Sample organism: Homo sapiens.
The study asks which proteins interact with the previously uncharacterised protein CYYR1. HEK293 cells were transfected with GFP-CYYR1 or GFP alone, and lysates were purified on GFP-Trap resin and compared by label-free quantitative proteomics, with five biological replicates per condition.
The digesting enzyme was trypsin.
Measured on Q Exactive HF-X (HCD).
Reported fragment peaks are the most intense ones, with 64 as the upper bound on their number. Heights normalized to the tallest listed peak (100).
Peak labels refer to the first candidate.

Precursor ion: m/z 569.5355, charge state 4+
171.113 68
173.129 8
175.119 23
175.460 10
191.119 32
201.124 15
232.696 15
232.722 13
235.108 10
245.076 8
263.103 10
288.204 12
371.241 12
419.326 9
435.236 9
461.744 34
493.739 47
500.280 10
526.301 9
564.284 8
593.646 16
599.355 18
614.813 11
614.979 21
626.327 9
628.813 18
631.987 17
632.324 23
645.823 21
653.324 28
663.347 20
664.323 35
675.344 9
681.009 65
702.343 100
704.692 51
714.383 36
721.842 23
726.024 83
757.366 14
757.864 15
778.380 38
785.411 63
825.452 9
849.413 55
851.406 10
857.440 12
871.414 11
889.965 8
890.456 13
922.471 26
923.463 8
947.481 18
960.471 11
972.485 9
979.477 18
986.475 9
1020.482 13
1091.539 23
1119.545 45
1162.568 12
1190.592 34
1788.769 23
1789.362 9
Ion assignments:
175.119  y1+ +R
435.236  y3+ +LM[Oxidation]
564.284  y4+ +E
663.347  y5+ +V
778.380  y6+ +D
849.413  y7+ +A
986.475  y8+ +H
493.739  y8++
857.440  y14++
614.979  y15+++ +E
979.477  y16++ +D
653.324  y16+++
702.343  y17+++ +F
726.024  y18+++ +A
171.113  b2+ +VA
675.344  b6+
1190.592  b10+
371.241  y3-CH4SO+
500.280  y4-CH4SO+
599.355  y5-CH4SO+
714.383  y6-CH4SO+
785.411  y7-CH4SO+
922.471  y8-CH4SO+
461.744  y8-CH4SO++
947.481  y16-CH4SO++
235.108  int(FD-CO)
245.076  int(DE)
263.103  int(FD)
Putative IDs:
1. VAFDELVREMVHADVELM[Oxidation]R (99%)
Mods: oxidation on M18
Molecular formula: C98H159N27O31S2
Share of listed intensity explained: 56%
Bonds covered: 14 of 18
From protein: GDP-mannose 4,6 dehydratase (GMDS, O60547)
Organism: Homo sapiens
Residues whose order the peaks leave open: V7-M10, L17-M18